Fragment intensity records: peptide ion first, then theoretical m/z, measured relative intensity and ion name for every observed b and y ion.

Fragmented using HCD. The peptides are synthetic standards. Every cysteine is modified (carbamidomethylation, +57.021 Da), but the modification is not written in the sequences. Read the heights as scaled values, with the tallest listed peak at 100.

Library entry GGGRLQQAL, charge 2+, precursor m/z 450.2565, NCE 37
115.050 [15] = b2
132.102 [78] = y1
203.139 [30] = y2
221.132 [35] = b5 2+
285.161 [26] = b6 2+
328.173 [46] = b4
349.191 [6] = b7 2+
441.257 [27] = b5
569.315 [100] = b6
697.374 [56] = b7
768.411 [12] = b8
785.463 [2] = y7

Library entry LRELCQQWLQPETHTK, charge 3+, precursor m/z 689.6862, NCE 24
147.113 [1] = y1
248.160 [1] = y2
270.192 [2] = b2
336.679 [1] = b5 2+
356.685 [20] = y6 2+
385.219 [1] = y3
400.708 [6] = b6 2+
420.714 [2] = y7 2+
464.737 [17] = b7 2+
477.256 [4] = y8 2+
486.267 [4] = y4
512.319 [5] = b4
557.777 [42] = b8 2+
570.296 [4] = y9 2+
614.319 [25] = b9 2+
615.310 [4] = y5
634.325 [1] = y10 2+
672.350 [7] = b5
678.348 [25] = b10 2+
712.362 [100] = y6
778.370 [1] = y12 2+
800.408 [9] = b6
840.421 [28] = y7
910.449 [3] = b14 2+
928.467 [30] = b7
953.505 [28] = y8
960.973 [1] = b15 2+
1114.546 [16] = b8
1139.584 [11] = y9
1227.630 [10] = b9
1267.643 [1] = y10
1355.689 [6] = b10

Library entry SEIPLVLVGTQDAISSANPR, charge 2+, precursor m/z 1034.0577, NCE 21
272.172 [25] = y2
330.166 [9] = b3
386.215 [13] = y3
540.303 [11] = b5
544.284 [11] = y5
631.316 [32] = y6
639.371 [40] = b6
744.400 [11] = y7
752.455 [22] = b7
851.524 [31] = b8
869.478 [100] = y17 2+
930.464 [12] = y9
1058.522 [11] = y10
1216.592 [73] = y12
1315.660 [18] = y13
1428.744 [38] = y14

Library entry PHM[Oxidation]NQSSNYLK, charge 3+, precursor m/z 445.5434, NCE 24
147.113 [47] = y1
235.119 [25] = b2
248.602 [32] = b4 2+
260.197 [19] = y2
312.632 [45] = b5 2+
356.148 [32] = b6 2+
382.154 [13] = b3
423.260 [20] = y3
496.197 [22] = b4
537.303 [32] = y4
538.217 [13] = b9 2+
624.335 [93] = y5
711.367 [100] = y6

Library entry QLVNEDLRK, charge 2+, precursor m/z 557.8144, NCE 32
147.113 [14] = y1
242.150 [30] = b2
303.214 [7] = y2
341.218 [12] = b3
387.709 [23] = y6 2+
416.298 [64] = y3
437.243 [18] = y7 2+
484.762 [26] = b8 2+
493.785 [9] = y8 2+
531.325 [23] = y4
660.367 [25] = y5
774.410 [90] = y6
873.479 [100] = y7
986.563 [13] = y8

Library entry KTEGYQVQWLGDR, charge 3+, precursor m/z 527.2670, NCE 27
175.119 [10] = y1
230.150 [2] = b2
230.629 [3] = y4 2+
290.142 [3] = b5 2+
290.146 [3] = y2
323.669 [4] = y5 2+
347.167 [59] = y3
354.172 [20] = b6 2+
359.193 [3] = b3
387.698 [3] = y6 2+
403.706 [7] = b7 2+
416.214 [4] = b4
437.233 [1] = y7 2+
460.251 [50] = y4
467.735 [4] = b8 2+
501.262 [1] = y8 2+
560.775 [8] = b9 2+
579.277 [23] = b5
617.317 [1] = b10 2+
646.331 [100] = y5
707.336 [57] = b6
774.389 [41] = y6
806.404 [27] = b7
873.458 [10] = y7
934.463 [21] = b8
1001.516 [1] = y8
1120.542 [5] = b9

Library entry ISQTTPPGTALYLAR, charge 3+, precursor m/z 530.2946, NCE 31
175.119 [15] = y1
201.123 [29] = b2
246.156 [15] = y2
261.655 [8] = y4 2+
318.197 [3] = y5 2+
359.240 [44] = y3
430.230 [32] = b4
481.277 [3] = y9 2+
522.303 [100] = y4
529.803 [13] = y10 2+
635.388 [48] = y5
706.425 [16] = y6
807.472 [5] = y7
864.494 [13] = y8
961.547 [20] = y9

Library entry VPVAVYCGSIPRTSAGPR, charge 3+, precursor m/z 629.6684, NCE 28
175.119 [1] = y1
197.128 [38] = b2
296.197 [9] = b3
367.234 [20] = b4
421.236 [3] = y8 2+
466.302 [6] = b5
477.778 [1] = y9 2+
549.804 [7] = y11 2+
629.820 [43] = y12 2+
711.351 [57] = y13 2+
760.886 [40] = y14 2+
779.906 [1] = b15 2+
789.396 [1] = b7
796.404 [100] = y15 2+
845.938 [58] = y16 2+
894.465 [13] = y17 2+